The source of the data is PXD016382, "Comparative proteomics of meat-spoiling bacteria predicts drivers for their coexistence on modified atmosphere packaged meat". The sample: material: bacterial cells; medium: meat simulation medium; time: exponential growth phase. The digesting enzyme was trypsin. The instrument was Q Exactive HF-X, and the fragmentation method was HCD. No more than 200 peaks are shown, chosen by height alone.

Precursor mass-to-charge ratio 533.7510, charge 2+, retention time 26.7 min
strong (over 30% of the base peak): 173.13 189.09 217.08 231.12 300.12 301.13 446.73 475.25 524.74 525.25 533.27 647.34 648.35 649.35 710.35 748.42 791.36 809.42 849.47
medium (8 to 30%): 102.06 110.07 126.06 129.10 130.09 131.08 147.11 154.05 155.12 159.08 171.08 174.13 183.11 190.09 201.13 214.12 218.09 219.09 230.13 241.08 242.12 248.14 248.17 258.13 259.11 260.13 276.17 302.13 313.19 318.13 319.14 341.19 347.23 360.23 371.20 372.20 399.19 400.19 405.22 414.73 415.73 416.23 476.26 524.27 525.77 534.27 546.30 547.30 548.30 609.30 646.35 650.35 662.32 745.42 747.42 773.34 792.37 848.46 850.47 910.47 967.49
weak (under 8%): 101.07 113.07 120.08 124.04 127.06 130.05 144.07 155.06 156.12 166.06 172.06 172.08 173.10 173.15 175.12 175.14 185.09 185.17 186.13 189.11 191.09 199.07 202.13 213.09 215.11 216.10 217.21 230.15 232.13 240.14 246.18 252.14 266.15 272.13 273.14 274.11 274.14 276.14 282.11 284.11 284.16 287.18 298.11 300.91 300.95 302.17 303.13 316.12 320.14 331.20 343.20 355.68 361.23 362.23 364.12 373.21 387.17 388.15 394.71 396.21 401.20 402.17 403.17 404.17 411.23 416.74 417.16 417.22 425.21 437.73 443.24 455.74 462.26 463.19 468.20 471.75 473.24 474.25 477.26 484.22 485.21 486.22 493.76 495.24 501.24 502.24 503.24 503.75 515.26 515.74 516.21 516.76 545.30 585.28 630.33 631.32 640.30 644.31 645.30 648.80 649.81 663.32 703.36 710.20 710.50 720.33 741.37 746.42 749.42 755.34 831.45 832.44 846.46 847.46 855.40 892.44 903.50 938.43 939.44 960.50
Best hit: QFEEGAETR [0.90]
Bond coverage: 7 of 8
Assignments: [(101.07, "a1"), (102.06, "imm. E"), (120.08, "imm. F"), (175.12, "y1"), (258.13, "b2-18"), (259.11, "b2-17"), (276.14, "b2"), (276.17, "y2"), (387.17, "b3-18"), (388.15, "b3-17"), (405.22, "y3"), (476.26, "y4"), (477.26, "y4 iso1"), (515.26, "y5-18"), (516.21, "b4-18"), (524.74, "prec-18(2+)"), (525.25, "prec-18(2+) iso1"), (644.31, "y6-18"), (645.30, "y6-17"), (662.32, "y6"), (663.32, "y6 iso1"), (773.34, "y7-18"), (791.36, "y7"), (792.37, "y7 iso1"), (938.43, "y8"), (939.44, "y8 iso1")]
Probable second peptide in the scan: SETVTADNVK, 2+, precursor 532.27. Ions: y1 147.11, b2 217.08, y2 246.18, b3 318.13, y3 360.23, y5 546.30, y6 647.34, y8 847.46